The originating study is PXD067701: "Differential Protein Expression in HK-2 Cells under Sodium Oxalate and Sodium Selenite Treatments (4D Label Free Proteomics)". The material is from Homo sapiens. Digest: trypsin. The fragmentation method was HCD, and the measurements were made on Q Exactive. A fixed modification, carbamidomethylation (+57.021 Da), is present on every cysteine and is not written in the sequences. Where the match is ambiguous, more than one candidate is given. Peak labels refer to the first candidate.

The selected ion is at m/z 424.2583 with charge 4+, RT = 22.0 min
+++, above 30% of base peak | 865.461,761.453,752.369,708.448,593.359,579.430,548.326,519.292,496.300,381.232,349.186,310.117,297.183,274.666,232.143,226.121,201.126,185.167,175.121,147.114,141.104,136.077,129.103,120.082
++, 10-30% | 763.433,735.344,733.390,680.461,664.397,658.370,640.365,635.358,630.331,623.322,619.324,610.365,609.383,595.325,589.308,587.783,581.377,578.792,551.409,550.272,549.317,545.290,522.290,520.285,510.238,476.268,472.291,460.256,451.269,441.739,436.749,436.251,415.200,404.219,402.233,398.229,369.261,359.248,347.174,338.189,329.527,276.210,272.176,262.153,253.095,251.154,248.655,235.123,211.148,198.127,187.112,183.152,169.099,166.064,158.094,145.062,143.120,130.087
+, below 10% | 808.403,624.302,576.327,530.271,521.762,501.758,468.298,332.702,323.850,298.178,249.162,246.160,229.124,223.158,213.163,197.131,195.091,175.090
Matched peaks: 175.12: y1, 246.16: y2, 359.25: y3, 496.30: y4, 248.66: y4 2+, 593.36: y5, 297.18: y5 2+, 664.40: y6, 332.70: y6 2+, 761.45: y7, 381.23: y7 2+, 329.53: y9 3+, 213.16: b2, 369.26: b3, 708.45: b6, 158.09: y1-NH3, 576.33: y5-NH3, 436.75: y8-NH3 2+, 185.17: a2
Candidates, best first:
1. VIRPLEPQPAPHLAR (firm)
Calculated monoisotopic mass: 1692.9788 Da | Precursor error: +14.9 ppm | Share of listed intensity explained: 31% | Protein match: 116 kDa U5 small nuclear ribonucleoprotein component (EFTUD2, Q15029) | Position in protein: 917-931 | Observed mass: 1693.004 Da